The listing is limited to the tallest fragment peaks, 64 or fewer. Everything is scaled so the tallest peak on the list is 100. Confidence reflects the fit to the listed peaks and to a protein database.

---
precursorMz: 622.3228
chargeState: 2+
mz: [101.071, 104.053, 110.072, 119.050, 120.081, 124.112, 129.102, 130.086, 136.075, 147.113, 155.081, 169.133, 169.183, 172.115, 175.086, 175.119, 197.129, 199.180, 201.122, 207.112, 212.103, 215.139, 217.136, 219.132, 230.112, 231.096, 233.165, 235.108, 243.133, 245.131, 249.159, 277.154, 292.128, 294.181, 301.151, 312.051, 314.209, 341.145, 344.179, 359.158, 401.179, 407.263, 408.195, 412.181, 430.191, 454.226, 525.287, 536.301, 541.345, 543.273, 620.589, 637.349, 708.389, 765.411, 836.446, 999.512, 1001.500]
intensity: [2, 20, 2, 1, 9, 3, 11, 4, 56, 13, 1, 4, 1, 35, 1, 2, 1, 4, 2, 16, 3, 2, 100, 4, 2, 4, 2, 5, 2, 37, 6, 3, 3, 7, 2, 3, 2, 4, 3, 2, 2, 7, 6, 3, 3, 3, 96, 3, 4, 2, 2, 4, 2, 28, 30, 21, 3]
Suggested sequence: MLYAGATELFK - very strong
Chemical formula: C58H90N12O16S
Calculated monoisotopic mass: 1242.6318 Da
Matched intensity: 67%
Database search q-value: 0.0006
From protein: Aim7 protein (DASC09_018210, A0AAV5QIJ4)
Order taken from the database: M1-L2
Fragment ions: y1 147.11; y2 294.18; y3 407.26; y4 536.30; y5 637.35; y6 708.39; y7 765.41; y8 836.45; y9 999.51; b2 245.13; b3 408.20; y1-H2O 129.10; y1-NH3 130.09; y2-NH3 277.15; a2 217.14; internal YA-CO 207.11; internal GAT-H2O 212.10; internal EL-CO 215.14; internal GAT 230.11; internal TE 231.10; internal YA 235.11; internal EL 243.13; internal YAG 292.13; internal AGAT 301.15; internal TEL 344.18; M immonium 104.05; F immonium 120.08; Y immonium 136.08

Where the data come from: Organism of origin: Saccharomycopsis capsularis. The sample: strain: CBS5638; material: cells; time: 3 days (vegetative growth); medium: YPD agar. Enzyme used for proteolysis: trypsin. Measurements were performed with Q Exactive as the instrument. Charge deconvolution was applied to those fragments whose charge was readable.